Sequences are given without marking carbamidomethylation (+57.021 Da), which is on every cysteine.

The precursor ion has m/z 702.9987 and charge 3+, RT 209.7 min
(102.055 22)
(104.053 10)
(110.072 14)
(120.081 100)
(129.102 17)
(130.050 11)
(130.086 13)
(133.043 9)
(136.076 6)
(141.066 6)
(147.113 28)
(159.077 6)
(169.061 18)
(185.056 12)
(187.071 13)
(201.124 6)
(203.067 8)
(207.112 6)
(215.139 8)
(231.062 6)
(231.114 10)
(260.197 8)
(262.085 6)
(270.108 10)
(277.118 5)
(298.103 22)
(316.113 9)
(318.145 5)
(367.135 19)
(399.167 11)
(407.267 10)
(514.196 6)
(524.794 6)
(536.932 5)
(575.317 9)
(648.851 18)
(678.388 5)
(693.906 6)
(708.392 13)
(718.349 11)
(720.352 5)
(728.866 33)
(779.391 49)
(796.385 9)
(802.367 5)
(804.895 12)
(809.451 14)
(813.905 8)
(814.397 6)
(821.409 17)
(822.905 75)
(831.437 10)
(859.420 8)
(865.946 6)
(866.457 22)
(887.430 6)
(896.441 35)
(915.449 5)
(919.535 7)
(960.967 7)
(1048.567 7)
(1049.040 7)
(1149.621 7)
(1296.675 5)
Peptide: EGEFSTCFTELQRDFLK
Estimated confidence: 99%
Next best: none
PTMs: only the fixed ones
Elemental formula: C93H139N23O31S
Source protein: 2'-5'-oligoadenylate synthase 1 (OAS1, P00973)
Residues the ladder does not order: E1-G2, L11-Q12, R13-D14
Ions assigned: 102.055 is a1 | 120.081 is Imm-F | 129.102 is y1-H2O | 130.086 is y1-NH3 | 133.043 is Imm-C(cam) | 147.113 is y1 | 159.077 is a2 | 169.061 is b2-H2O | 187.071 is b2 | 260.197 is y2 | 262.085 is TC internal | 277.118 is EF internal | 298.103 is b3-H2O | 316.113 is b3 | 407.267 is y3 | 524.794 is y8^2 | 575.317 is y9^2 | 648.851 is y10^2 | 678.388 is y5 | 720.352 is y11-NH3^2 | 728.866 is y11^2 | 779.391 is y12^2 | 813.905 is y13-H2O^2 | 814.397 is y13-NH3^2 | 822.905 is y13^2 | 887.430 is y14-H2O^2 | 896.441 is y14^2 | 919.535 is y7 | 960.967 is y15^2 | 1048.567 is y8 | 1149.621 is y9

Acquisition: Species sampled: Homo sapiens. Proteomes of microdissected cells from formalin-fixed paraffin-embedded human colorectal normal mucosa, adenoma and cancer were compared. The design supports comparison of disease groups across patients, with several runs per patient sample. Experimental condition: material: colorectal tissue, microdissected cells (FFPE); clinical group: cancer. enzyme=trypsin. The peptide ions were fragmented by HCD.